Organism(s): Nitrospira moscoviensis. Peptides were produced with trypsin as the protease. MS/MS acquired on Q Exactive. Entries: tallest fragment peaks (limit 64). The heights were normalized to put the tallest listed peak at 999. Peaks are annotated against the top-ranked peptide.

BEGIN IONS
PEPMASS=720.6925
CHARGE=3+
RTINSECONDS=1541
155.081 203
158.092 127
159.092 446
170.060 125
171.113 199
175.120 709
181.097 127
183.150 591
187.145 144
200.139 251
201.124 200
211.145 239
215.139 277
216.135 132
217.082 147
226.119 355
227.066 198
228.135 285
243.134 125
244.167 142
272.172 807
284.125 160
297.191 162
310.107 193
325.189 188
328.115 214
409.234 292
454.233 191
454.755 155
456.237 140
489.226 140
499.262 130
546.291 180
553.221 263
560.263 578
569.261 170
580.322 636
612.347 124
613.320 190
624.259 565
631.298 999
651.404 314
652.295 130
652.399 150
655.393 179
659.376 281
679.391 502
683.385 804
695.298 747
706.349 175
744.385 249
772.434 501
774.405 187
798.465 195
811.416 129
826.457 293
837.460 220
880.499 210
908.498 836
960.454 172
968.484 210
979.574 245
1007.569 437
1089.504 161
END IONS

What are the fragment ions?
158.092 is y1-NH3, 175.120 is y1, 200.139 is a2, 226.119 is internal APG, 228.135 is b2, 325.189 is internal PGAV, 454.233 is internal PGAVE, 454.755 is b9++, 489.226 is y4-CH4SO, 499.262 is b4, 553.221 is y4, 560.263 is y5-CH4SO, 569.261 is internal PGAVED, 612.347 is b5, 624.259 is y5, 631.298 is y6-CH4SO, 655.393 is a6, 683.385 is b6, 695.298 is y6, 744.385 is y7-CH4SO, 837.460 is b8, 880.499 is a9, 908.498 is b9, 960.454 is y9-CH4SO, 979.574 is a10, 1007.569 is b10, 1089.504 is y10-CH4SO

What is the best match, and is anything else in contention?
NIDRIAPGAVEDTLAAC(cam)M(ox)AR
Est. probability: 99%

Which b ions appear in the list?
b2, b4, b5, b6, b8, b9 and b10.

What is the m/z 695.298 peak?
The signal at m/z 695.298 corresponds to y6, namely the last 6 residues (AACMAR), charge 1+.